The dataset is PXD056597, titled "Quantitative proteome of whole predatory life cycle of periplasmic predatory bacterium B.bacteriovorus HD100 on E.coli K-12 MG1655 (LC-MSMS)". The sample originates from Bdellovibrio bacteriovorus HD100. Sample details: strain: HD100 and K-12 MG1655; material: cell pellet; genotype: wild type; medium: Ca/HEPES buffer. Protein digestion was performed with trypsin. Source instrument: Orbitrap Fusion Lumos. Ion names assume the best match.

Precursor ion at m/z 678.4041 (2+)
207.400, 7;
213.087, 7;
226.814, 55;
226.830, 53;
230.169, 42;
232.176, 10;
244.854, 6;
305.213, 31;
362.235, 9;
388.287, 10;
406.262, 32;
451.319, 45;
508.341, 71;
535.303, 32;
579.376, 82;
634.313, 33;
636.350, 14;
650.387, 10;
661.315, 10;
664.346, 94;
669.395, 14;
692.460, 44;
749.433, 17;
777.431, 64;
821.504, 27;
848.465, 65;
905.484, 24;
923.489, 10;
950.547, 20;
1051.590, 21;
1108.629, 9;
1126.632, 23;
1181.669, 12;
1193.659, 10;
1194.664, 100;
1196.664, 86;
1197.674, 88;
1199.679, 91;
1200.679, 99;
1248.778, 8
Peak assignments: 451.319 y1 +K[TMTpro]; 508.341 y2 +G; 579.376 y3 +A; 692.460 y4 +I; 821.504 y5 +E; 950.547 y6 +E; 406.262 b1 +[TMTpro]-T; 535.303 b2 +E; 664.346 b3 +E; 777.431 b4 +I; 848.465 b5 +A; 905.484 b6 +G; 636.350 a3; 749.433 a4; 669.395 precursor-H2O++; 305.213 tag ion
ID: [TMTpro]-TEEIAGK[TMTpro]
Confidence: 0.99
Not ruled out: none close
Chemical formula: C47[13C]14H104N10[15N]4O19; Mass error: -1.2 ppm; Share of listed intensity explained: 46%; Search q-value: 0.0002; Taxon: Bdellovibrio bacteriovorus; Residues whose order the peaks leave open: none